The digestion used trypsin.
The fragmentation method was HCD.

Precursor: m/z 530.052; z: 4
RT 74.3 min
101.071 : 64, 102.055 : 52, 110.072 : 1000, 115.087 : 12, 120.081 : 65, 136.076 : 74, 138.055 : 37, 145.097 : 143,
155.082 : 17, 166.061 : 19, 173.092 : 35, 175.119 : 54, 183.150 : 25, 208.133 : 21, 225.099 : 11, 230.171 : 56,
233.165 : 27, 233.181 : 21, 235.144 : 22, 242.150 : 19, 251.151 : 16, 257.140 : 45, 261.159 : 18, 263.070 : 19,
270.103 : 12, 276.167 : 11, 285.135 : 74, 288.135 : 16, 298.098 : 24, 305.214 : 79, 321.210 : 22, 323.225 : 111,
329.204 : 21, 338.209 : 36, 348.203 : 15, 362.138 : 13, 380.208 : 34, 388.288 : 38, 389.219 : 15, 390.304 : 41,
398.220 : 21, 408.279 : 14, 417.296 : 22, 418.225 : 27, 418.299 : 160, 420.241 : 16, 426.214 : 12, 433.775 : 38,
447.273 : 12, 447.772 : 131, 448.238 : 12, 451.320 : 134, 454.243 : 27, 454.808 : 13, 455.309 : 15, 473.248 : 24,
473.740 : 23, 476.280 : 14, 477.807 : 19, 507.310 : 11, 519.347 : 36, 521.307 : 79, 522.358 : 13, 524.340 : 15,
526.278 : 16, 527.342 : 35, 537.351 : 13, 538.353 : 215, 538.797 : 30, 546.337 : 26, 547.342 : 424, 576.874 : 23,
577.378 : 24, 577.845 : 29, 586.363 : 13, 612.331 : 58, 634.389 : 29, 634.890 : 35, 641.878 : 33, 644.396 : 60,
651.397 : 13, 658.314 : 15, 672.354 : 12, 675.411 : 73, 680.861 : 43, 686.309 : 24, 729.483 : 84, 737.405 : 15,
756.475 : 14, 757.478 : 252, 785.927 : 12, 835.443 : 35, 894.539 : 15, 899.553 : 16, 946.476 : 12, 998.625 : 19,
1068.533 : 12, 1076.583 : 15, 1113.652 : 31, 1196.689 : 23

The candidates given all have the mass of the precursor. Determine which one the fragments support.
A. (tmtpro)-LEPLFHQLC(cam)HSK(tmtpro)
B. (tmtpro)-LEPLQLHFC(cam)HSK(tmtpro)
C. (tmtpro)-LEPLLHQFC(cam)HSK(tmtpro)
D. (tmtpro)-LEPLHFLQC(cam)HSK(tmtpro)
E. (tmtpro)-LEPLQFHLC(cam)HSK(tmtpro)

Option D: (tmtpro)-LEPLHFLQC(cam)HSK(tmtpro). Matching b and y ions: 18 for A, 16 for B, 15 for C, 22 for D and 15 for E.

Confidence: confident
Interpreted peaks:
101.071,imm(Q)
102.055,imm(E)
110.072,imm(H)
120.081,imm(F)
225.099,internal-HS
233.165,internal-FL-CO
242.150,internal-LQ
251.151,internal-LH
257.140,internal-HF-CO
261.159,internal-FL
270.103,internal-C(cam)H-CO
285.135,internal-HF
298.098,internal-C(cam)H
305.214,intact tag
329.204,y3-H2O++
338.209,y3++
348.203,internal-PLH
389.219,internal-FLQ
390.304,a1+
398.220,internal-LHF
418.225,y4++
418.299,b1+
447.772,b5++
451.320,y1+
454.243,y8+++
473.248,y5-H2O++
473.740,y5-NH3++
519.347,a2+
521.307,b6++
526.278,internal-HFLQ
538.353,y2+
538.797,y6++
547.342,b2+
577.845,b7++
612.331,y7++
641.878,b8++
644.396,b3+
675.411,y3+
680.861,y8++
729.483,a4+
737.405,y9++
757.478,b4+
785.927,y10++
835.443,y4+
894.539,b5+
946.476,y5-NH3+
1076.583,y6+